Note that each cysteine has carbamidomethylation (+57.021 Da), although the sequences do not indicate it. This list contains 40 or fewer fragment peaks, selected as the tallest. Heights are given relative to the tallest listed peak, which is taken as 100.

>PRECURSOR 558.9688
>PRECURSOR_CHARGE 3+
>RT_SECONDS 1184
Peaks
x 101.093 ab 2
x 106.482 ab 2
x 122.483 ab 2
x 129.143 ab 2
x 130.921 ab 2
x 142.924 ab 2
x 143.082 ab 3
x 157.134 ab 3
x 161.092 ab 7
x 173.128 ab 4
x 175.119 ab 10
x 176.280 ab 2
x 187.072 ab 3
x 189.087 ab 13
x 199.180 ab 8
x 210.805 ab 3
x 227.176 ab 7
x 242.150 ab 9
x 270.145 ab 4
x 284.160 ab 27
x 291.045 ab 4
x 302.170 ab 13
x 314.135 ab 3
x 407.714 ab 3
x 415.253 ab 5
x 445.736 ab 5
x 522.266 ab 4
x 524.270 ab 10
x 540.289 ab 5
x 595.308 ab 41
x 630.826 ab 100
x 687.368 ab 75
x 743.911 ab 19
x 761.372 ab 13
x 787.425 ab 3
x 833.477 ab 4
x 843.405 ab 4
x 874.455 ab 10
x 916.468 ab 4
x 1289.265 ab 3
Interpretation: TSILAAANPVGGRYER
Reliability: probable, 90%
Mods: none; Formula: C72H119N23O23; Calculated monoisotopic mass: 1673.8849 Da
Identified fragments: [(143.082, "internal-AA"), (161.092, "a2"), (175.119, "y1"), (189.087, "b2"), (199.180, "internal-IL-CO"), (227.176, "internal-IL"), (284.160, "b3-H2O"), (302.170, "b3"), (415.253, "b4"), (524.270, "y9++"), (595.308, "y11++"), (630.826, "y12++"), (687.368, "y13++"), (743.911, "y14++"), (787.425, "y15++"), (916.468, "y8-NH3")]

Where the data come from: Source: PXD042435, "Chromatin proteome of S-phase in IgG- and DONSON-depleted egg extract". Species sampled: Xenopus laevis. Conditions of this sample: material: egg extract replicating chromatin; fraction: band 06. The peptides come from proteins digested with trypsin. For these measurements the instrument was Orbitrap Fusion Lumos.